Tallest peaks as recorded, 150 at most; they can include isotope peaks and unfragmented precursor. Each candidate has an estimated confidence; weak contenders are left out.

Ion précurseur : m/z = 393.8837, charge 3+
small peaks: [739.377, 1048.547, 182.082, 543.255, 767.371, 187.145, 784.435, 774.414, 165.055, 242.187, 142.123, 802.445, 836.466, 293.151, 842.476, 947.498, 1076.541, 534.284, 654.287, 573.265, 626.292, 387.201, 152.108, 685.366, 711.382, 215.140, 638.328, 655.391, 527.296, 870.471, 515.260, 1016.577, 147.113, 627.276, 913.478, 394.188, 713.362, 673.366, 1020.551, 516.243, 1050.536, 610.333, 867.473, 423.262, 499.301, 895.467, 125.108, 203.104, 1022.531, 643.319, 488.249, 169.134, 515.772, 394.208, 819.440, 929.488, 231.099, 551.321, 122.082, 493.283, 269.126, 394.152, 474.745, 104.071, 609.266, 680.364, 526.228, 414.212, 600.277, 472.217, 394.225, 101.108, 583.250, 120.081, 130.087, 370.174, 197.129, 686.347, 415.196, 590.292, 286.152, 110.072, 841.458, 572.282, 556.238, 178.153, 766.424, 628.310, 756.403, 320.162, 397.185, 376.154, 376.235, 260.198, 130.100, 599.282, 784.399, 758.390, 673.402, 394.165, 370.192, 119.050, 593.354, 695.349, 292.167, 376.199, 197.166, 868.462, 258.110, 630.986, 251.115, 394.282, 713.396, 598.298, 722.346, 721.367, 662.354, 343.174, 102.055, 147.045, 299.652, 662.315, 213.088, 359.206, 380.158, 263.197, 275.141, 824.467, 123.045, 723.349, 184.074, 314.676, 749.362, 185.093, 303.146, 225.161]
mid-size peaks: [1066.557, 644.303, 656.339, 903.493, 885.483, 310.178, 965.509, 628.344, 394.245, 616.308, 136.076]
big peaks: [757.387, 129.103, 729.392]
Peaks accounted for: 101.108 (imm K), 102.055 (imm E), 136.076 (imm Y), 182.082 (y1), 187.145 (a2), 197.129 (b2-H2O), 215.140 (b2), 258.110 (int EGA), 292.167 (y2-H2O), 293.151 (y2-NH3), 310.178 (y2), 343.174 (int REG), 370.192 (b7-H2O++), 387.201 (int TER), 397.185 (int ERE-H2O), 414.212 (int REGA), 415.196 (int ERE), 423.262 (y3), 472.217 (int EREG), 474.745 (y8-NH3++), 516.243 (int TERE), 551.321 (y5), 662.354 (y6-H2O), 680.364 (y6), 686.347 (b6), 729.392 (a7), 739.377 (b7-H2O), 757.387 (b7), 758.390 (b7 isotope), 819.440 (y7-NH3), 836.466 (y7), 842.476 (a8), 870.471 (b8), 947.498 (y8-H2O), 965.509 (y8), 1048.547 (y9-H2O), 1066.557 (y9)
Peptide candidates:
1. LTEREGALKY	99%
Modified residues: none | Share of listed intensity explained: 48% | Bond coverage: 9 of 9 | Organism: Homo sapiens

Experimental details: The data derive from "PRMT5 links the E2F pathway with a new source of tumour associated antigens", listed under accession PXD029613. Sampled organism(s): Homo sapiens. Experimental condition: strain: HCT116; material: colon cancer cells. No protease was added before measurement. MS instrument: Orbitrap Fusion Lumos.